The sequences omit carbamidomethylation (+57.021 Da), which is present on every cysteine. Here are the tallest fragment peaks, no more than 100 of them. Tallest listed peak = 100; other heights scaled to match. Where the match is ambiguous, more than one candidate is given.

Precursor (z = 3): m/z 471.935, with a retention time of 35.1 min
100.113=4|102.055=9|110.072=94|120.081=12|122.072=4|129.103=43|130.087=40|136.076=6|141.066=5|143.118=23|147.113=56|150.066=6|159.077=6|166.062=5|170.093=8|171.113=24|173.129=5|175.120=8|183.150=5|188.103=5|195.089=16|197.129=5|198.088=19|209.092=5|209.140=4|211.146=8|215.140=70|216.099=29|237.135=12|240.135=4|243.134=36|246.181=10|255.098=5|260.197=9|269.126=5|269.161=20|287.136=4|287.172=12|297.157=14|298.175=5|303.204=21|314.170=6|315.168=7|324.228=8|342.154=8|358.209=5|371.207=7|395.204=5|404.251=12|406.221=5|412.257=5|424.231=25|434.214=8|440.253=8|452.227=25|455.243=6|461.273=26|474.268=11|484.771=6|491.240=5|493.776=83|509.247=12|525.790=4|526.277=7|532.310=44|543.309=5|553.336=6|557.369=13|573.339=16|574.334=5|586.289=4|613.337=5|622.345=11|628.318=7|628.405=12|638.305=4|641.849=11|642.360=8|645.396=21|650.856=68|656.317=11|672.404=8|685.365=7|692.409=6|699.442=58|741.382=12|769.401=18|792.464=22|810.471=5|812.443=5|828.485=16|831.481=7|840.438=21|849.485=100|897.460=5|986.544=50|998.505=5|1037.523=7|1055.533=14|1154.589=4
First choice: LGGTVHGFIAGTGVK (99%)
Mods: none
Formula: C64H104N18O18
Monoisotopic mass: 1412.7776 Da
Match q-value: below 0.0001
Protein match: Probable electron transfer flavoprotein subunit alpha (FUG_LOCUS511957, A0A2H3HMG7)
Location: 60-74
Taxon: Gibberella zeae
Stretches of unproven order: G3-T4
Peak annotations: 110.072 [Imm-H]; 120.081 [Imm-F]; 129.103 [y1-H2O]; 130.087 [y1-NH3]; 141.066 [int GT-H2O]; 143.118 [a2]; 147.113 [y1]; 159.077 [int GT]; 171.113 [b2]; 195.089 [int HG]; 198.088 [int GGT-H2O]; 209.140 [int VH-CO]; 216.099 [int GGT]; 237.135 [int VH]; 246.181 [y2]; 287.136 [int AGTG]; 303.204 [y3]; 315.168 [int GGTV]; 395.204 [int GTVH]; 404.251 [y4]; 455.243 [int HGFI]; 461.273 [y5]; 484.771 [y10-H2O^2]; 493.776 [y10^2]; 532.310 [y6]; 543.309 [y11^2]; 613.337 [y13-H2O^2]; 622.345 [y13^2]; 641.849 [y14-H2O^2]; 645.396 [y7]; 650.856 [y14^2]; 769.401 [b8]; 792.464 [y8]; 831.481 [y9-H2O]; 849.485 [y9]; 986.544 [y10]

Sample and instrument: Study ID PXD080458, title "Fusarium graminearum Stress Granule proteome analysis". Species sampled: Fusarium graminearum. Recorded for this sample: extract: stress granule-enriched fraction. The proteins were cleaved with trypsin. The instrument was Q Exactive.